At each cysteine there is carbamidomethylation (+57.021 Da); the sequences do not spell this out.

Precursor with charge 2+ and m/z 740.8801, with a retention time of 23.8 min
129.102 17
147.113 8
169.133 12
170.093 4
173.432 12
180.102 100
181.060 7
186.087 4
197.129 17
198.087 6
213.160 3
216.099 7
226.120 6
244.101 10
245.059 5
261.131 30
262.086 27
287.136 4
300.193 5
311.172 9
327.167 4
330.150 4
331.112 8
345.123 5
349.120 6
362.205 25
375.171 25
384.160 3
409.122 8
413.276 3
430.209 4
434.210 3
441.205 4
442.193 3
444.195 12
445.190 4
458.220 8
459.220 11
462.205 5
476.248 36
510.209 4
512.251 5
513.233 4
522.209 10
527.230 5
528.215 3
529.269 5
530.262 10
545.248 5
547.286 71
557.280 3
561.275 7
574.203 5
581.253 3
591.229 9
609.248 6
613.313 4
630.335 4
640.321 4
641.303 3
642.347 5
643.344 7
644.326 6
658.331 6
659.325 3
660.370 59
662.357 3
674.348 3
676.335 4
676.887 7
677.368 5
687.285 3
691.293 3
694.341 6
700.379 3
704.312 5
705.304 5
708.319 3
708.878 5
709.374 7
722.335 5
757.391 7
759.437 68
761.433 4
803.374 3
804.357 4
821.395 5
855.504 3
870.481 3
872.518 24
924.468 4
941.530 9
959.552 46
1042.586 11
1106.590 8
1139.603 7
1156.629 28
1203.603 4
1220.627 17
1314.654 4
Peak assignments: 147.113 y1 +K; 362.205 y3 +TN; 476.248 y4 +N; 547.286 y5 +A; 660.370 y6 +I; 759.437 y7 +V; 872.518 y8 +I; 959.552 y9 +S; 1106.590 y10 +M(ox); 1220.627 y11 +N; 261.131 b2 +LM(ox); 375.171 b3 +N; 522.209 b4 +M(ox); 609.248 b5 +S; 722.335 b6 +I; 821.395 b7 +V; 129.102 y1-H2O; 459.220 y4-NH3; 529.269 y5-H2O; 530.262 y5-NH3; 642.347 y6-H2O; 643.344 y6-NH3; 855.504 y8-NH3; 941.530 y9-H2O; 1156.629 y11-CH4SO; 1203.603 y11-NH3; 197.129 b2-CH4SO; 311.172 b3-CH4SO; 591.229 b5-H2O; 704.312 b6-H2O; 705.304 b6-NH3; 757.391 b7-CH4SO; 803.374 b7-H2O; 804.357 b7-NH3; 870.481 b8-CH4SO; 708.878 parent-CH4SO++; 186.087 int(AN); 198.087 int(NT-H2O); 213.160 int(IV); 216.099 int(NT); 262.086 int(M(ox)N); 287.136 int(ANT); 300.193 int(SIV); 349.120 int(NM(ox)S); 409.122 int(M(ox)NM(ox)); 413.276 int(SIVI); 462.205 int(NM(ox)SI); 709.374 parent-CH4SO++ M+1
Rank 1: LM(ox)NM(ox)SIVIANTNK (0.99)
Protein match: Galactokinase (galK, D5RCY3)
Organism: Fusobacterium nucleatum
Order not fixed by the main ion series: L1-M2, T11-N12

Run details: Organism(s): Fusobacterium nucleatum subsp. nucleatum ATCC 23726. Sample conditions: strain: ATCC 23726. Enzyme used for proteolysis: trypsin. The measurements used Orbitrap Fusion as the mass spectrometer and HCD for fragmentation.